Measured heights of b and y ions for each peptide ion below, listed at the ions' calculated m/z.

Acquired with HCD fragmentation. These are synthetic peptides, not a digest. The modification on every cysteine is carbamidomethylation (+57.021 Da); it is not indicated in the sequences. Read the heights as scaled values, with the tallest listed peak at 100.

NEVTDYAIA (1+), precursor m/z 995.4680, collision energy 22
[244.09] 7 <b2>
[343.16] 14 <b3>
[437.24] 2 <y4>
[444.21] 7 <b4>
[552.27] 1 <y5>
[559.24] 17 <b5>
[653.31] 6 <y6>
[722.30] 32 <b6>
[752.38] 2 <y7>
[793.34] 100 <b7>
[906.42] 78 <b8>

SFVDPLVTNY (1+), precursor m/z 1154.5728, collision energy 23
[397.17] 2 <y3>
[449.20] 4 <b4>
[496.24] 3 <y4>
[546.26] 3 <b5>
[659.34] 25 <b6>
[706.38] 47 <y6>
[758.41] 100 <b7>
[821.40] 13 <y7>
[859.46] 29 <b8>
[920.47] 3 <y8>
[973.50] 13 <b9>

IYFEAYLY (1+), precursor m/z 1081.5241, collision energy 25
[277.15] 23 <b2>
[295.17] 6 <y2>
[424.22] 12 <b3>
[458.23] 2 <y3>
[529.27] 3 <y4>
[553.27] 18 <b4>
[624.30] 71 <b5>
[658.31] 9 <y5>
[787.37] 100 <b6>
[805.38] 6 <y6>
[900.45] 28 <b7>